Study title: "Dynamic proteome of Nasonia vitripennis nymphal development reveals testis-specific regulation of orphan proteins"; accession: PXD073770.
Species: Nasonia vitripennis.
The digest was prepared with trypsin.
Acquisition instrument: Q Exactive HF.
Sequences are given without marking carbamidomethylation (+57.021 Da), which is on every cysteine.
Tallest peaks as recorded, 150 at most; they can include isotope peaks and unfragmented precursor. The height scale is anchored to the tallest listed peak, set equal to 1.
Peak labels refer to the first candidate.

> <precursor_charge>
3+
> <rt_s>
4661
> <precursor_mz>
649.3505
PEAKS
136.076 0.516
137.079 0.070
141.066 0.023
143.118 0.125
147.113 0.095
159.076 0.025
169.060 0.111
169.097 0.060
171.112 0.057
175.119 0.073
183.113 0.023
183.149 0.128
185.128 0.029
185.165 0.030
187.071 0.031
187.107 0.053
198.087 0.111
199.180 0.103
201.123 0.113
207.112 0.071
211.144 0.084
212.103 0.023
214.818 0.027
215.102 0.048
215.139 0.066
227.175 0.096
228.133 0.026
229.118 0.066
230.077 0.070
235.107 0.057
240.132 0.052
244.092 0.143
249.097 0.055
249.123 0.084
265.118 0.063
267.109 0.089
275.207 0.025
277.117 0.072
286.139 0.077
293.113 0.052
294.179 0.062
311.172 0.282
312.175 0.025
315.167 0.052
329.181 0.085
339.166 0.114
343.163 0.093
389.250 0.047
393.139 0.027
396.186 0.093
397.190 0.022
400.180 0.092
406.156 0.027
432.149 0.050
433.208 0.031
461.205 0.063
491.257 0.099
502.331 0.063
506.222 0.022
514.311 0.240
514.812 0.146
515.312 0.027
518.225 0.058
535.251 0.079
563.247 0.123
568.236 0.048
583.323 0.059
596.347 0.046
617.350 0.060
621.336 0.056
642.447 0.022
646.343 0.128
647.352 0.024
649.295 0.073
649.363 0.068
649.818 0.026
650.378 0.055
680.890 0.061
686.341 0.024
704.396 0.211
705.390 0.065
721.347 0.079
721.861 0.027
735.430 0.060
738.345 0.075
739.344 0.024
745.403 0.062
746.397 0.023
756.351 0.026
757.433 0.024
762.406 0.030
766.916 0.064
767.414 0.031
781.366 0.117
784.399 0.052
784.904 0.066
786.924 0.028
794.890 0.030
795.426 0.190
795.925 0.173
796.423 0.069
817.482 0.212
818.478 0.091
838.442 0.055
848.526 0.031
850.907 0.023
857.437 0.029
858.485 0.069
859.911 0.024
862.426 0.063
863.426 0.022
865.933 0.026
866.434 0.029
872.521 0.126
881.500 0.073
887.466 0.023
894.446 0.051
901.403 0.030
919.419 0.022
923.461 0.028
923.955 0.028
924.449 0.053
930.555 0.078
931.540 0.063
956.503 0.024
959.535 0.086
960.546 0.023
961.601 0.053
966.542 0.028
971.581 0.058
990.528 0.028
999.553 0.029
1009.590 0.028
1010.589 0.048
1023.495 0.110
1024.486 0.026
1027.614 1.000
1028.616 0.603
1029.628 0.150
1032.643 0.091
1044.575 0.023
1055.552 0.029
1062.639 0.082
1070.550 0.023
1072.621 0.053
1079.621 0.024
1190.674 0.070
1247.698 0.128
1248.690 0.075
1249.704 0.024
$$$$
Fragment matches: Imm-Y = 136.08, Imm-Y isotope = 137.08, internal-GL-CO = 143.12, y(1)+ = 147.11, a(2)+ = 159.08, b(2)-H2O+ = 169.06, internal-GL = 171.11, internal-LS-H2O = 183.11, internal-PL-CO = 183.15, b(2)+ = 187.07, internal-LL-CO = 199.18, internal-LS = 201.12, internal-PL = 211.14, internal-LL = 227.18, internal-LN = 228.13, internal-DL = 229.12, internal-GGD = 230.08, b(3)+ = 244.09, y(2)+ = 275.21, internal-GDL = 286.14, b(4)-H2O+ = 339.17, internal-DLN = 343.16, y(3)+ = 389.25, b(5)-H2O+ = 396.19, b(5)-H2O+ isotope = 397.19, y(4)+ = 502.33, y(9)++ = 514.31, y(9)++ isotope = 514.81, y(9)++ 2nd isotope = 515.31, b(7)-H2O+ = 568.24, y(5)+ = 617.35, y(12)++ = 680.89, y(6)+ = 704.40, b(9)-H2O+ = 738.35, b(9)-H2O+ isotope = 739.34, b(9)+ = 756.35, y(14)++ = 766.92, y(14)++ isotope = 767.41, y(15)-NH3++ = 786.92, y(15)++ = 795.43, y(15)++ isotope = 795.93, y(15)++ 2nd isotope = 796.42, y(7)+ = 817.48, y(7)+ isotope = 818.48, b(10)-H2O+ = 901.40, b(10)+ = 919.42, y(8)+ = 930.56, y(9)-H2O+ = 1009.59, y(9)-NH3+ = 1010.59, y(9)+ = 1027.61, y(9)+ isotope = 1028.62, y(9)+ 2nd isotope = 1029.63, y(10)+ = 1190.67, y(11)+ = 1247.70
Putative peptide: EGGLGGDLGYPLLSDLNKK
Certainty: very likely
Modifications: none; Chemical formula: C86H140N22O29; Calculated mass: 1945.0157 Da; Precursor error: +7.2 ppm; Intensity explained: 55%; Protein: thioredoxin-dependent peroxiredoxin (100679472, A0A7M7GJ63); Location: 135-153